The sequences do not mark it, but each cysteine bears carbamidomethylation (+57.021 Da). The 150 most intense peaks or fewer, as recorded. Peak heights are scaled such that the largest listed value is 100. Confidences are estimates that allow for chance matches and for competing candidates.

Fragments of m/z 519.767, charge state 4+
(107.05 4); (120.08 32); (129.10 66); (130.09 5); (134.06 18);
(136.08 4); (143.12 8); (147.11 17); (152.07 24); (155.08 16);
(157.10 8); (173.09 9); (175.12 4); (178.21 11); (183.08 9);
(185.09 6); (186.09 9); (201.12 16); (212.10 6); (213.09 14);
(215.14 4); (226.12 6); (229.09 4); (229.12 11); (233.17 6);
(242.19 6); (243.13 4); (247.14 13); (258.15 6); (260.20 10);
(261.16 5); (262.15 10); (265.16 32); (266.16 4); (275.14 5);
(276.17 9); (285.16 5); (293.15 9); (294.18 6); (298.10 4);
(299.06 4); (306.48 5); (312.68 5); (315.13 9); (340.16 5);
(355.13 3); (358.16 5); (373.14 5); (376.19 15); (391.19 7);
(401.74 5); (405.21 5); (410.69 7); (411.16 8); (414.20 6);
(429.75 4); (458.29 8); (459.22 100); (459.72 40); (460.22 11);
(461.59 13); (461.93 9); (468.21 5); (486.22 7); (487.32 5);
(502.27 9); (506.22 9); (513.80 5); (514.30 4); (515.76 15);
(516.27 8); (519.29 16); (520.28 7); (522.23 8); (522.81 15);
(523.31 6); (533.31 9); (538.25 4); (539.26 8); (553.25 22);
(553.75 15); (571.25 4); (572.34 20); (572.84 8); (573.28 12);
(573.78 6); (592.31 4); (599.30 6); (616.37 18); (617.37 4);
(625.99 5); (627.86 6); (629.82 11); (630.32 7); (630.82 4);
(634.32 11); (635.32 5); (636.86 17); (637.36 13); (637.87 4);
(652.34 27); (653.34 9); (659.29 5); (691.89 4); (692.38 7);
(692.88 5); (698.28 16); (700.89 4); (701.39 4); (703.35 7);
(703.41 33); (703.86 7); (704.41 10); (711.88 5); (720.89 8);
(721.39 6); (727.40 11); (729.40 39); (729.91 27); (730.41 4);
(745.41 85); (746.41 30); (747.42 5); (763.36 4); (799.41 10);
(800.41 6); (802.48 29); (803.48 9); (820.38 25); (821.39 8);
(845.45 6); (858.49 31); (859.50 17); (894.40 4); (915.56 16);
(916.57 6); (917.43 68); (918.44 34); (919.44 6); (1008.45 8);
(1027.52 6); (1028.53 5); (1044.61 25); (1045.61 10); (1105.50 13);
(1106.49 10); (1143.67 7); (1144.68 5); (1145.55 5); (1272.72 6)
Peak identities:
120.08 imm(F)
173.09 a2
175.12 y1
183.08 b2-18
186.09 internal AGG
229.09 internal GGN
262.15 y2
306.48 y8^3+
315.13 b4
376.19 internal FLD
391.19 y3
410.69 y7^2+
411.16 b5-18
459.22 y8^2+
459.72 y8^2+ iso1
460.22 y8^2+ iso2
506.22 y4
515.76 y9^2+
516.27 y9^2+ iso1
539.26 b6-18
573.28 y10^2+
573.78 y10^2+ iso1
629.82 y11^2+
630.32 y11^2+ iso1
630.82 y11^2+ iso2
634.32 y5
635.32 y5 iso1
652.34 b7-18
653.34 b7-18 iso1
703.35 y12^2+
703.86 y12^2+ iso1
763.36 y6
799.41 b8-18
800.41 b8-18 iso1
820.38 y7
821.39 y7 iso1
917.43 y8
918.44 y8 iso1
919.44 y8 iso2
1027.52 b10-18
1028.53 b10-18 iso1
1145.55 y10
Putative IDs:
  EAGGNKIFLDIPGEKDESR isolated at M+1: 90%
Modifications: none | Elemental formula: C89H143N25O32 | Calculated mass: 2074.0331 Da | Share of listed intensity explained: 33% | Bonds covered: 13 of 18 | Neutral mass: 2075.039 Da (M+1 peak) | Stretches of unproven order: E1-G4, N5-I7

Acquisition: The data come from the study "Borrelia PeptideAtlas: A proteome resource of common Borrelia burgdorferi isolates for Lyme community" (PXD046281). The sample analysed here came from Borreliella burgdorferi. Conditions of this sample: run type: fraction series; strain: B31-5A4; extract: total proteome, high pH reversed-phase fractionation; fraction: fraction 12.